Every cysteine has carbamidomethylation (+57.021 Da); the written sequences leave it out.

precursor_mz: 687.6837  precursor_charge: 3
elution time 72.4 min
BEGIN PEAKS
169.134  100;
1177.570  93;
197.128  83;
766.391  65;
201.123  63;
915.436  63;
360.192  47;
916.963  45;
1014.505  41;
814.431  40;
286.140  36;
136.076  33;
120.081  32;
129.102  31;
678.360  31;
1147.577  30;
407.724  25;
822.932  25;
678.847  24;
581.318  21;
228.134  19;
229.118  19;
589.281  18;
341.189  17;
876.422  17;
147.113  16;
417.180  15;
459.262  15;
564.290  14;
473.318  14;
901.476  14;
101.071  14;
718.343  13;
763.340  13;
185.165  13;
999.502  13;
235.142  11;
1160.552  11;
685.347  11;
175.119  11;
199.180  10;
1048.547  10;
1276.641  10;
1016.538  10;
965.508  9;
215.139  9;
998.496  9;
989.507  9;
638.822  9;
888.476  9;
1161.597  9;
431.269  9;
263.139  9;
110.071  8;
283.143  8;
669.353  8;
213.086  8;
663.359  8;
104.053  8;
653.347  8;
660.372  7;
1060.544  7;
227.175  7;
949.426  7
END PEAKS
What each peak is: 147.113 is y1, 473.318 is y4, 407.724 is y7++, 901.476 is y8, 1048.547 is y9, 653.347 is y11++, 766.391 is y13++, 822.932 is y14++, 916.963 is y16++, 229.118 is b2, 286.140 is b3, 417.180 is b4, 129.102 is y1-H2O, 201.123 is a2, 718.343 is int. PEKEFS, 104.053 is imm. M, 120.081 is imm. F
Likeliest peptide: DLGMLPEKEFSPEDIRGK
Probability correct: 99%
Lower-ranked matches: none close
PTMs: none | Chemical formula: C90H145N23O30S | Theoretical neutral mass: 2060.0248 Da | Mass error: +2.1 ppm | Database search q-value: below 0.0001
Further peaks fit a co-eluting peptide: VQSALLEAMQER [z=2] - 175.119 is y1, 228.134 is b2, 763.340 is y6, 876.422 is y7, 989.507 is y8, 1060.544 is y9, 1147.577 is y10

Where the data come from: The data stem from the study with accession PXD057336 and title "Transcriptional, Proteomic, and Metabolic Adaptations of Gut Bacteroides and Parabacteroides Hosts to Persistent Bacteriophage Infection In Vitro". Enzymatic digestion was performed using trypsin. Instrument: Orbitrap Exploris 480 (fragmentation by HCD).